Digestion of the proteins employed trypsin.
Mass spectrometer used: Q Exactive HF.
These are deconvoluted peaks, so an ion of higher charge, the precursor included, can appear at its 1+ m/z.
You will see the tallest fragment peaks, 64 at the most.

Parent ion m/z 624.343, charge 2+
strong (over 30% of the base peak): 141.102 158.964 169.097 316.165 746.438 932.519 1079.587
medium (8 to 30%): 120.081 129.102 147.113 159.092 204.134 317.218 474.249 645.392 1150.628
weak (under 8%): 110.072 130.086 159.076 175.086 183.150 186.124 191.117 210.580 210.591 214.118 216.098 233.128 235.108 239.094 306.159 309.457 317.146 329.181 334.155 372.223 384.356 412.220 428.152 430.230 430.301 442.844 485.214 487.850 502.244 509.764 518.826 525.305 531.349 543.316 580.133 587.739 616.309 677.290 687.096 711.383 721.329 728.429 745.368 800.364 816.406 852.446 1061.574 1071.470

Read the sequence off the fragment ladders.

For precursor m/z 624.343 and charge 2+: neutral mass 1246.671 Da.

Stepping through the y ions from the C-terminus, beginning from water plus a proton (19.018):
y1 147.113: +128.095 = K
y2 204.134: +57.021 = G
y3 317.218: +113.084 = L/I
y4 430.301: +113.083 = L/I
y5 531.349: +101.048 = T
y6 645.392: +114.043 = N
y7 746.438: +101.046 = T
y8 932.519: +186.081 = W
y9 1079.587: +147.068 = F
y10 1150.628: +71.041 = A
Going from the last y ion to the whole peptide (MH+): 97.05 = P

The b-ion series, read from the N-terminus, with a start of 1.007 (one proton):
b2 169.097: +168.090 = possibly A + P (order not shown)
b3 316.165: +147.068 = F
b4 502.244: +186.079 = W

The peptide PAFWTNTLLGK is the match, with a theoretical mass of 1246.671 Da. These steps cannot tell L from I.

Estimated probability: 0.99
Ion assignments:
- immonium F, 120.081
- y(1)-H2O, 129.102
- y(1)-NH3, 130.086
- a(2), 141.102
- y(1), 147.113
- immonium W, 159.092
- b(2), 169.097
- y(2)-H2O, 186.124
- y(2), 204.134
- TN internal, 216.098
- FW-CO internal, 306.159
- b(3), 316.165
- TNT internal, 317.146
- y(3), 317.218
- NTL internal, 329.181
- FW internal, 334.155
- TNTL internal, 430.230
- y(4), 430.301
- a(4), 474.249
- b(4), 502.244
- y(5), 531.349
- y(6), 645.392
- y(7)-H2O, 728.429
- y(7), 746.438
- b(7)-H2O, 800.364
- y(8), 932.519
- y(9)-H2O, 1061.574
- y(9), 1079.587
- y(10), 1150.628